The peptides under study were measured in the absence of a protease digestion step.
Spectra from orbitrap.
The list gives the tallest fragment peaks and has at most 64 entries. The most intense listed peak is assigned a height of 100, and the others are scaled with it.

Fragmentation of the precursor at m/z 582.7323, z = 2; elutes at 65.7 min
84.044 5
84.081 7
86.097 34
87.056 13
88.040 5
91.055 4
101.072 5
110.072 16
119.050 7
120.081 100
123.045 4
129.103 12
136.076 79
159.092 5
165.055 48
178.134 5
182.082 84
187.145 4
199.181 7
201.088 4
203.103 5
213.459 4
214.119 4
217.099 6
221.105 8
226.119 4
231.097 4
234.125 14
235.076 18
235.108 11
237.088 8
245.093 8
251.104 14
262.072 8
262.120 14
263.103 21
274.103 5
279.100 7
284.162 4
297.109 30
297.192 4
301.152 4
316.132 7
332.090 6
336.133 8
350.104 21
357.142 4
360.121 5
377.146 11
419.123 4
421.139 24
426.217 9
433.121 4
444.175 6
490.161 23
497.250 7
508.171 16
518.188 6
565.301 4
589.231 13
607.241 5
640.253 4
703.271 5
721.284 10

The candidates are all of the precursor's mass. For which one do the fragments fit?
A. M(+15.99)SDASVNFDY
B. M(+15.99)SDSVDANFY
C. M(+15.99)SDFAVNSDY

A. Totals of matched b and y ions: 9 for A, 3 for B and 4 for C.

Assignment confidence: 99%
Peak assignments: 182.082 (y1) | 297.109 (y2) | 444.175 (y3) | 235.076 (b2) | 350.104 (b3) | 421.139 (b4) | 508.171 (b5) | 607.241 (b6) | 721.284 (b7) | 279.100 (y2-H2O) | 332.090 (b3-H2O) | 357.142 (b4-CH4SO) | 490.161 (b5-H2O) | 589.231 (b6-H2O) | 703.271 (b7-H2O) | 214.119 (internal VN) | 234.125 (internal NF-CO) | 235.108 (internal FD-CO) | 262.120 (internal NF) | 263.103 (internal FD) | 274.103 (internal SDA) | 301.152 (internal SVN) | 377.146 (internal NFD) | 87.056 (Imm-N) | 88.040 (Imm-D) | 120.081 (Imm-F) | 136.076 (Imm-Y)